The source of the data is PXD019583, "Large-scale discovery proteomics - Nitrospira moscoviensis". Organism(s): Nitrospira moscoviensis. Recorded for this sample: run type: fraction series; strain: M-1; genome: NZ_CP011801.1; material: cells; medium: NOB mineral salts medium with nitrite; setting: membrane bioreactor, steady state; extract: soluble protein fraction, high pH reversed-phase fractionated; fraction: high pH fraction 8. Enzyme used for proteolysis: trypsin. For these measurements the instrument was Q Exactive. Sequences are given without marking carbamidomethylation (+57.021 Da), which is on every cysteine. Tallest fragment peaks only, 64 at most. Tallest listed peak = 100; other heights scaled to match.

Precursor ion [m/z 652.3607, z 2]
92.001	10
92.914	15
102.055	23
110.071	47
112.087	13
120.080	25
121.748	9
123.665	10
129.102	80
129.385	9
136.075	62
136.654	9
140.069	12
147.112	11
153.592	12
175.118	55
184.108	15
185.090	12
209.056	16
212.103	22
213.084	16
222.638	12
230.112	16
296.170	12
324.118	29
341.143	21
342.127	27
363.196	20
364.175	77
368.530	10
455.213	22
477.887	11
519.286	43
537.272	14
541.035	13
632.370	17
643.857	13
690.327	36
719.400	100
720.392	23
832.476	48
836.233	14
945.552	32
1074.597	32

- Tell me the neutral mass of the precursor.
  Result 1302.707 Da; calc: (m/z − 1.00728) × 2.

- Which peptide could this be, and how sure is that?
  - QTELLSLGVSTR [99%]

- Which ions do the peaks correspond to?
  E immonium 102.055
R-17 immonium 112.087
y1 175.118
b2-18 212.103
b2-17 213.084
b2 230.112
b3-18 341.143
b3-17 342.127
y3 363.196
b4-17 455.213
y5 519.286
y6 632.370
y7 719.400
y8 832.476

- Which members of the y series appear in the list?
  y1, y3, y5, y6, y7 and y8.